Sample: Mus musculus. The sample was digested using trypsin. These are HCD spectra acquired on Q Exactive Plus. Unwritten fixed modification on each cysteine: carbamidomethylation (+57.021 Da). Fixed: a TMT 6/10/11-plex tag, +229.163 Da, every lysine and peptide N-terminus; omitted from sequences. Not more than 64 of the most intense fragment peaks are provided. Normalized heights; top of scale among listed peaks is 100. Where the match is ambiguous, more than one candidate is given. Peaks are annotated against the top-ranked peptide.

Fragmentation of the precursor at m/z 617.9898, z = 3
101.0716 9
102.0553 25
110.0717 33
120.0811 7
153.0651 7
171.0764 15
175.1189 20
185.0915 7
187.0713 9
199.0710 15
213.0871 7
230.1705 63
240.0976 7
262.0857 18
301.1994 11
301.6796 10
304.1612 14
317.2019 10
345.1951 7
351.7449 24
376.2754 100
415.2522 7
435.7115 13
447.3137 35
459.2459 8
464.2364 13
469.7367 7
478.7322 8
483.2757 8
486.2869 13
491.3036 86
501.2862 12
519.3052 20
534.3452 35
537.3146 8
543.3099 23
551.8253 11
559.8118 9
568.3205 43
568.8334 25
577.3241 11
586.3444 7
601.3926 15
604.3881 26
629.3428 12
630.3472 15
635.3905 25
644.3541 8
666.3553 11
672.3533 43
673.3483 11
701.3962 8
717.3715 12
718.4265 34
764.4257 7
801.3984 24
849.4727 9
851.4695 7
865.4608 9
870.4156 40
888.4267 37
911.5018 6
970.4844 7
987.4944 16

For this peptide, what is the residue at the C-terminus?
Lysine, K.

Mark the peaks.
376.2754: y1 +K | 491.3036: y2 +D | 604.3881: y3 +L | 718.4265: y4 +N | 865.4608: y5 +M(ox) | 415.2522: b2 +AN | 486.2869: b3 +A | 543.3099: b4 +G | 672.3533: b5 +E | 801.3984: b6 +E | 888.4267: b7 +S | 987.4944: b8 +V | 701.3962: y4-NH3 | 870.4156: b7-H2O | 644.3541: a5 | 102.0553: Imm-E | 230.1705: tag ion

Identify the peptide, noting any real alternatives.
ANAGEESVM(ox)NLDK
Est. probability: 0.99

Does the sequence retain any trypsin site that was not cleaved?
None were missed.